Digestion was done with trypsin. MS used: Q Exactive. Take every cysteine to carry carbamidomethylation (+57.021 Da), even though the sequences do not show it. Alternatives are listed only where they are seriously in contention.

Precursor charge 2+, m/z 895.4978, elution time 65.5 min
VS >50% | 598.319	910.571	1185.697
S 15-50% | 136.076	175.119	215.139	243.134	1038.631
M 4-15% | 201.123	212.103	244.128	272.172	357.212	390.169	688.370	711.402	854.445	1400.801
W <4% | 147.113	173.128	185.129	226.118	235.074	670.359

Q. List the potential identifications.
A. LEM[+15.9949]SKFQPTLLTLPR
Assignment confidence: 0.99

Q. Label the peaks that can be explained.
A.
- 175.119: y1
- 215.139: a2
- 226.118: internal QP
- 235.074: internal M[+15.9949]S
- 243.134: b2
- 272.172: y2
- 390.169: b3
- 688.370: b6-CH4SO
- 910.571: y8
- 1038.631: y9
- 1185.697: y10